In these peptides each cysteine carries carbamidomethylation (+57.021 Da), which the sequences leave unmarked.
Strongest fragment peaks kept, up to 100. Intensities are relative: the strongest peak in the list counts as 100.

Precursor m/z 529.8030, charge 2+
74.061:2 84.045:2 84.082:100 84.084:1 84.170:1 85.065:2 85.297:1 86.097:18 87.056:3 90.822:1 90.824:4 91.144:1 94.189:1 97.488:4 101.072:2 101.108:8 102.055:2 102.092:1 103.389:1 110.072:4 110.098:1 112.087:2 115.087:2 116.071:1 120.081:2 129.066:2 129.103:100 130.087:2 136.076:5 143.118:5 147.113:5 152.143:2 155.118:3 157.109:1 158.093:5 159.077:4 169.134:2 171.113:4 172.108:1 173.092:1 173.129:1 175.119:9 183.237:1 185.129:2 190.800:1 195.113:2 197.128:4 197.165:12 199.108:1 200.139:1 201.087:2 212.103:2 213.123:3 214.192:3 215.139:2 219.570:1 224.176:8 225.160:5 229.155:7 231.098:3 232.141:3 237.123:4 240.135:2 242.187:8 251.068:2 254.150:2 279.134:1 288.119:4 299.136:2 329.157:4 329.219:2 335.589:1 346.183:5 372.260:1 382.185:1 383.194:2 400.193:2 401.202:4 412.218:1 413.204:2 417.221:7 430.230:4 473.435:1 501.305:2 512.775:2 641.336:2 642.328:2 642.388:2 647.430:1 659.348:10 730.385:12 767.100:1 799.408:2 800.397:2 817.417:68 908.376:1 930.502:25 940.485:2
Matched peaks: 175.119 is y_1, 232.141 is y_2, 346.183 is y_3, 417.221 is y_4, 659.348 is y_6, 730.385 is y_7, 817.417 is y_8, 930.502 is y_9, 242.187 is b_2, 329.219 is b_3, 642.388 is b_6, 157.109 is y_1-18, 158.093 is y_1-17, 329.157 is y_3-17, 400.193 is y_4-17, 641.336 is y_6-18, 642.328 is y_6-17, 799.408 is y_8-18, 800.397 is y_8-17, 224.176 is b_2-18, 225.160 is b_2-17, 101.108 is a_1, 214.192 is a_2, 288.119 is int SAE, 401.202 is int LSAE, 84.045 is imm E-18, 84.082 is imm K-17, 86.097 is imm L/I, 87.056 is imm N, 102.055 is imm E, 112.087 is imm R-17
Putative peptide: KLSAELANGR
Probability correct: 80%
Not ruled out: KLSAEIANGR (20%)
I/L variants: identical fragment masses.

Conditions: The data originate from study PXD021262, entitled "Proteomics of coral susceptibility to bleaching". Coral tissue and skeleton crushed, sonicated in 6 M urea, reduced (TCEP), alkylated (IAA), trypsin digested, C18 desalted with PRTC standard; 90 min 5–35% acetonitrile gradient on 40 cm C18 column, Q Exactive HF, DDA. Sample conditions: organism: Montipora capitata; material: coral tissue and skeletal matrix. Protein cleavage by trypsin. Precursor fragmentation: HCD.